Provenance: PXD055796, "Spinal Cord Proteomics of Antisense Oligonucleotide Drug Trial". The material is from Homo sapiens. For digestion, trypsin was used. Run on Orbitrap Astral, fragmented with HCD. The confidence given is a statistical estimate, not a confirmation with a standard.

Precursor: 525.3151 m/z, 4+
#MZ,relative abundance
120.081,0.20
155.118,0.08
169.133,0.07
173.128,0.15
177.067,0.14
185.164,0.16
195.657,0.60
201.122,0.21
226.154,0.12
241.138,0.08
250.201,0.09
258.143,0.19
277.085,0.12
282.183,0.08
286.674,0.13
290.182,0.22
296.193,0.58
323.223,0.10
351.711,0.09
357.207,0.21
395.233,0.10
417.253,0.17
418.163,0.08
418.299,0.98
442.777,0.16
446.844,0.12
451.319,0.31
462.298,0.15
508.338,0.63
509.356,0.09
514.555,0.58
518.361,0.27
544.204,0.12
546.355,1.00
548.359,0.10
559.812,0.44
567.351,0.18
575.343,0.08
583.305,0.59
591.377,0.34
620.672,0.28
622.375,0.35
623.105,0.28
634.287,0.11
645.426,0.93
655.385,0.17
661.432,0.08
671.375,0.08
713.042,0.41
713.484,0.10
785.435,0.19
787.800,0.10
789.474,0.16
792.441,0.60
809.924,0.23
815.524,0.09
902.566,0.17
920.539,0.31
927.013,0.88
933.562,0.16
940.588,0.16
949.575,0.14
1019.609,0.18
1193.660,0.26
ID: (tmtpro)-IQVLGSLVSLEM(ox)GK(tmtpro) [99%]
PTMs: a TMTpro tag on the N-terminus, oxidation on M12 and a TMTpro tag on K14 | Chemical formula: C81[13C]14H166N18[15N]4O27S | Mass error: -2.5 ppm | Share of listed intensity explained: 34% | Backbone bonds with an ion: 8 of 13 | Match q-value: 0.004 | Species: Homo sapiens | Order taken from the database: L4-G5, L7-E11
Fragment ions:
b2: 546.355
b1: 418.299
b3: 645.426
y2: 508.338
y3-CH4SO: 591.377
y1: 451.319
y6-CH4SO: 920.539
a2: 518.361
internal-LGS: 258.143
y7-CH4SO: 1019.609
b6: 902.566
y3: 655.385
b5: 815.524